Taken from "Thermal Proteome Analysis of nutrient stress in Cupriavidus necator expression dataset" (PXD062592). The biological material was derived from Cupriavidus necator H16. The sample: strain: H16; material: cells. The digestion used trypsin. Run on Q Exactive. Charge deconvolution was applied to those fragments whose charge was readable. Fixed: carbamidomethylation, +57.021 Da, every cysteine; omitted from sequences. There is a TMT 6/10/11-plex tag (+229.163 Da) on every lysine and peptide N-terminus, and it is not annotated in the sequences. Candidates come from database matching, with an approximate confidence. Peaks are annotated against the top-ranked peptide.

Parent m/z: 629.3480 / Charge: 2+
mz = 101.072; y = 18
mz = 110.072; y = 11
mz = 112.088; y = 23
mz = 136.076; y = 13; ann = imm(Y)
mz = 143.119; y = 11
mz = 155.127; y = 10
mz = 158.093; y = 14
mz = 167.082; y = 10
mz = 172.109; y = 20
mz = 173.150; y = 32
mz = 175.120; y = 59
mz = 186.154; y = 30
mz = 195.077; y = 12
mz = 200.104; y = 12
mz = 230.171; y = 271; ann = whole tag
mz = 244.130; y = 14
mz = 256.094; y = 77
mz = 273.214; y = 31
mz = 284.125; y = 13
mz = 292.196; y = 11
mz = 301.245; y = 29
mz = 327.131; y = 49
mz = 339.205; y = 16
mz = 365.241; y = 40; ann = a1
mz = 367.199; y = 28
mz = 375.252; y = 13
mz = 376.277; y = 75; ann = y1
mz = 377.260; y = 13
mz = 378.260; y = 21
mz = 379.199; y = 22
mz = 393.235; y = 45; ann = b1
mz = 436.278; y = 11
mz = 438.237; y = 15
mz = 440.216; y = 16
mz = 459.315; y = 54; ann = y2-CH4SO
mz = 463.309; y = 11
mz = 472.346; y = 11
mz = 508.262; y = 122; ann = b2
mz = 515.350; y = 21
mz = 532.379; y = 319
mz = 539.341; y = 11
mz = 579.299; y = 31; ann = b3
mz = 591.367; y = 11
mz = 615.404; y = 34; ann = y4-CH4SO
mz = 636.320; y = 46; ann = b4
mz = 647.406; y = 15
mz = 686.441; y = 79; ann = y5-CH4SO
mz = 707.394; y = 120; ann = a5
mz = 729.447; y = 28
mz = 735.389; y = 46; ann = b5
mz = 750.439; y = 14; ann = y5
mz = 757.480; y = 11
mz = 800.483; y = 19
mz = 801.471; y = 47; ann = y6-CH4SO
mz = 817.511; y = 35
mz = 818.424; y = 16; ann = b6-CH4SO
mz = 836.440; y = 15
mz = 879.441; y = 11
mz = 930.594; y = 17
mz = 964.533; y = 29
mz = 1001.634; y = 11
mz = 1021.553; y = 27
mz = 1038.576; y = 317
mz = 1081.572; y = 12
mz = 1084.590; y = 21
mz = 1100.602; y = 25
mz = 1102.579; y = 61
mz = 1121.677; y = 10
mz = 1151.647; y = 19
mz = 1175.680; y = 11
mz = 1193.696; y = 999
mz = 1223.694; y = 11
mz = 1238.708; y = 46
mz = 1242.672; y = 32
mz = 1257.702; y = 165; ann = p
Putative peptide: YDAGVM(+15.99)K - fairly high
Modifications: oxidation on M6
Formula: C50[13C]8H94N10[15N]2O16S
Calculated monoisotopic mass: 1256.6841 Da
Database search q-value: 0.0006
Order not shown by the fragments: none